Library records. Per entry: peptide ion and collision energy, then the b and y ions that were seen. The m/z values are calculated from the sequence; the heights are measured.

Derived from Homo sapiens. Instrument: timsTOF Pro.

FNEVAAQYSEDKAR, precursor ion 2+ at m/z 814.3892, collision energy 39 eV
(374.251,0.630) "y3"
(391.161,0.945) "b3"
(489.278,0.260) "y4"
(490.230,0.356) "b4"
(561.267,0.288) "b5"
(705.353,0.151) "y6"
(868.416,1.000) "y7"
(996.474,0.479) "y8"
(1010.458,0.397) "b9"
(1067.512,0.918) "y9"
(1138.549,0.438) "y10"
(1366.660,0.123) "y12"

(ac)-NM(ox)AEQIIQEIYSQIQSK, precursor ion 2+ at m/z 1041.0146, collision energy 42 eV
(362.203,0.628) "y3"
(475.287,0.308) "y4"
(603.346,0.692) "y5"
(690.378,0.154) "y6"
(853.441,0.628) "y7"
(966.525,0.397) "y8"
(1095.568,1.000) "y9"
(1223.627,0.487) "y10"
(1228.588,0.923) "b10"
(1336.711,0.244) "y11"
(1449.795,0.141) "y12"
(1577.853,0.987) "y13"

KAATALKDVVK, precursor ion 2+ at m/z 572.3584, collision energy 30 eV
(200.139,0.412) "b2"
(246.181,0.168) "y2"
(271.176,0.647) "b3"
(345.250,0.496) "y3"
(372.224,0.412) "b4"
(443.261,0.580) "b5"
(460.277,0.588) "y4"
(556.345,0.908) "b6"
(588.372,0.428) "y5"
(684.440,0.647) "b7"
(701.456,0.076) "y6"
(772.493,0.588) "y7"
(799.467,0.462) "b8"
(873.540,0.084) "y8"
(898.536,0.160) "b9"
(944.578,1.000) "y9"
(997.604,0.084) "b10"
(1015.615,0.462) "y10"

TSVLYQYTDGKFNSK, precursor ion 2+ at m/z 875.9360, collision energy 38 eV
(401.239,0.396) "b4"
(564.303,0.155) "b5"
(795.400,1.000) "y7"
(896.447,0.604) "y8"
(1059.510,0.207) "y9"
(1071.499,0.414) "b9"
(1350.632,0.586) "y11"

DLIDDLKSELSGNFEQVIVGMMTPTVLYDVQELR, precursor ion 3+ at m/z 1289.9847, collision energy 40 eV
(417.246,0.467) "y3"
(759.400,0.318) "y6"
(782.906,0.523) "y13 2+"
(813.435,0.308) "b7"
(876.937,0.103) "y15 2+"
(922.463,0.280) "y7"
(926.471,0.878) "y16 2+"
(952.468,0.365) "b17 2+"
(983.013,0.224) "y17 2+"
(1009.010,0.093) "b18 2+"
(1035.547,0.084) "y8"
(1058.544,0.551) "b19 2+"
(1087.055,0.224) "b20 2+"
(1096.576,0.215) "y19 2+"
(1134.615,0.393) "y9"
(1142.594,0.093) "b10"
(1152.575,0.542) "b21 2+"
(1218.095,0.738) "b22 2+"
(1229.626,0.374) "b11"
(1234.632,0.280) "y21 2+"
(1268.619,1.000) "b23 2+"
(1291.653,0.421) "y22 2+"
(1332.716,0.626) "y11"
(1417.203,0.477) "b26 2+"
(1420.222,0.598) "y25 2+"
(1433.763,0.093) "y12"
(1473.746,0.262) "b27 2+"
(1555.277,0.393) "b28 2+"
(1564.804,0.112) "y13"
(1612.791,0.187) "b29 2+"

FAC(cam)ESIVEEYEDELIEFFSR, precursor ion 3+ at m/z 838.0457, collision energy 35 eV
(262.151,0.349) "y2"
(409.219,0.434) "y3"
(508.186,0.170) "b4"
(556.288,0.642) "y4"
(578.288,0.349) "y9 2+"
(685.330,1.000) "y5"
(708.302,0.651) "b6"
(798.414,0.406) "y6"
(807.371,0.255) "b7"
(911.499,0.462) "y7"
(936.413,0.434) "b8"
(1040.541,0.094) "y8"
(1065.456,0.217) "b9"
(1067.497,0.330) "y17 2+"
(1155.568,0.236) "y9"
(1284.611,0.198) "y10"
(1357.562,0.264) "b11"
(1472.589,0.368) "b12"
(1601.631,0.085) "b13"

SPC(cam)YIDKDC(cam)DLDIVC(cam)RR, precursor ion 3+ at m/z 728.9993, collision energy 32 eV
(345.123,0.463) "b3"
(352.205,0.694) "y5 2+"
(466.261,1.000) "y7 2+"
(508.186,0.472) "b4"
(590.319,0.167) "y4"
(603.790,0.824) "y9 2+"
(621.270,0.352) "b5"
(661.303,0.741) "y10 2+"
(703.403,0.176) "y5"
(725.350,0.667) "y11 2+"
(736.297,0.343) "b6"
(782.864,0.991) "y12 2+"
(839.406,0.343) "y13 2+"
(920.938,0.806) "y14 2+"
(931.514,0.407) "y7"
(1000.953,0.343) "y15 2+"
(1206.572,0.185) "y9"
(1254.477,0.194) "b10"

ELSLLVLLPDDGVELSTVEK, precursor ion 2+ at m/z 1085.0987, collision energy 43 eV
(443.250,0.458) "b4"
(476.271,0.521) "y4"
(556.334,1.000) "b5"
(563.304,0.724) "y5"
(655.403,0.968) "b6"
(676.388,0.447) "y6"
(768.487,0.542) "b7"
(805.430,0.096) "y7"
(881.571,0.649) "b8"
(904.499,0.096) "y8"
(1076.547,0.202) "y10"
(1191.574,0.426) "y11"
(1288.627,0.840) "y12"
(1401.711,0.309) "y13"
(1514.795,0.627) "y14"
(1606.894,0.117) "b15"
(1613.863,0.394) "y15"

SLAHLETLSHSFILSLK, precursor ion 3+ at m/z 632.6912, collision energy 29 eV
(460.313,0.312) "y4"
(472.782,0.569) "y8 2+"
(522.303,0.083) "b5"
(573.397,0.725) "y5"
(662.338,1.000) "b12 2+"
(720.465,0.404) "y6"
(744.427,0.651) "y13 2+"
(752.394,0.661) "b7"
(775.422,0.376) "b14 2+"
(807.497,0.633) "y7"
(812.956,0.449) "y14 2+"
(848.475,0.229) "y15 2+"
(865.478,0.321) "b8"
(952.510,0.486) "b9"
(1031.588,0.193) "y9"

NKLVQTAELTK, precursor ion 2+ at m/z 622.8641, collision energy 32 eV
(243.145,0.771) "b2"
(248.160,0.349) "y2"
(356.229,0.964) "b3"
(361.245,0.578) "y3"
(455.298,1.000) "b4"
(490.287,0.603) "y4"
(561.324,0.747) "y5"
(583.356,0.108) "b5"
(662.372,0.590) "y6"
(755.441,0.108) "b7"
(790.430,0.410) "y7"
(884.484,0.578) "b8"
(889.499,0.711) "y8"
(1002.583,0.518) "y9"

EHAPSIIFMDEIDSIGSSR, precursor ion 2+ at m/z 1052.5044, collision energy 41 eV
(267.109,1.000) "b2"
(338.146,0.510) "b3"
(406.204,0.115) "y4"
(519.289,0.385) "y5"
(635.315,0.656) "b6"
(721.348,0.125) "y7"
(748.399,0.094) "b7"
(1026.508,0.531) "b9"
(1141.535,0.448) "b10"
(1209.542,0.333) "y11"
(1356.610,0.229) "y12"
(1469.694,0.229) "y13"
(1498.688,0.500) "b13"